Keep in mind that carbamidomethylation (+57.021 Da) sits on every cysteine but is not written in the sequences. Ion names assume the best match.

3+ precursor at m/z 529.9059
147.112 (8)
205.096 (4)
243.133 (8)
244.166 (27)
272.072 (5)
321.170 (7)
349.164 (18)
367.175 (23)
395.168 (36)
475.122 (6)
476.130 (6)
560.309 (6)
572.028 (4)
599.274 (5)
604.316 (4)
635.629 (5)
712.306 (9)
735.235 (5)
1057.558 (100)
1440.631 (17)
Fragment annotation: 147.112: y1 +K; 244.166: y2 +P; 560.309: y5 +TNT; 599.274: y10++; 1440.631: y13 +GEG; 205.096: b2 +FG; 712.306: b13-H2O++; 395.168: internal HEQ
ID: FGEGHEQENTNTPK (0.90)
Mods: none | Calculated mass: 1586.6961 Da | Precursor error: -0.2 ppm | Explained intensity: 37% | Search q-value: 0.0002 | Neutral mass: 1586.696 Da

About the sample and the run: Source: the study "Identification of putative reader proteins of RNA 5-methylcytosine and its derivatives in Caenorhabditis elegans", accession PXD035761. The sample originates from Caenorhabditis elegans. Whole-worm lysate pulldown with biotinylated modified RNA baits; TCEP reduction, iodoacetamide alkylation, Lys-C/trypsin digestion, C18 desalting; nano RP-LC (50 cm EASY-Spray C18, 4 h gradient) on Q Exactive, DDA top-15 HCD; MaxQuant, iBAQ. Recorded for this sample: material: whole worm lysate, RNA bait pulldown; time: gravid adult; medium: NGM plates with E. coli HB101. Protease used: trypsin. Instrument | Q Exactive. Fragments with a clear isotope pattern were recalculated as singly charged ions.